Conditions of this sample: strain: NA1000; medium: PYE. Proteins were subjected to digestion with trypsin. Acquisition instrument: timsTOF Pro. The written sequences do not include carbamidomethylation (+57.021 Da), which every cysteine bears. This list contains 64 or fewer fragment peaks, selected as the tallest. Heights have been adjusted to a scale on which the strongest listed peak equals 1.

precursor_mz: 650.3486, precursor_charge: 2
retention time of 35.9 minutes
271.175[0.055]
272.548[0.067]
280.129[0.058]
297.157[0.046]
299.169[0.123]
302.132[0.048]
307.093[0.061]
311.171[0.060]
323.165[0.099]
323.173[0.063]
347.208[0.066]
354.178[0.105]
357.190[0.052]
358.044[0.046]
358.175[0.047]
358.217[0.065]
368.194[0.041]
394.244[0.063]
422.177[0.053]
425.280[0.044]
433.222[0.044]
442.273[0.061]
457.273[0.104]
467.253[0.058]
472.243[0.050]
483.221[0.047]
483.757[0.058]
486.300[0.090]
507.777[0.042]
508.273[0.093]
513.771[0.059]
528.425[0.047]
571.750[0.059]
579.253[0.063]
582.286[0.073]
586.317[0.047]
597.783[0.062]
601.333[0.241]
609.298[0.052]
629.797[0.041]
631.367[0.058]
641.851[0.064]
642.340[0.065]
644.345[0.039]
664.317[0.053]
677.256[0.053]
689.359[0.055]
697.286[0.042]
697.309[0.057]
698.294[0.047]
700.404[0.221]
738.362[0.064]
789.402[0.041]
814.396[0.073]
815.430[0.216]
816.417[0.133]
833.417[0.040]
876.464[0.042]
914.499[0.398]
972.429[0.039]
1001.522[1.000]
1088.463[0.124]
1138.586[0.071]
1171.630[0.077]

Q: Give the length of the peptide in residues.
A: 13 residues long.

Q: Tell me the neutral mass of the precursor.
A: Using (m/z − 1.00728) × 2, the mass is 1298.683 Da.

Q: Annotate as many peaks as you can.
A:
1001.52	y9
914.50	y8
601.33	y5
700.40	y6
815.43	y7
299.17	b4
486.30	y4
1171.63	y11
582.29	b7-H2O
814.40	b9
467.25	b6-H2O
271.18	a4
586.32	y11(2+)
368.19	b5-H2O

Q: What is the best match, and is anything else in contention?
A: GAGLSVDVDTIPR
Est. probability: 0.99
Lower-ranked matches: -

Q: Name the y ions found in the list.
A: y4, y5, y6, y7, y8, y9 and y11.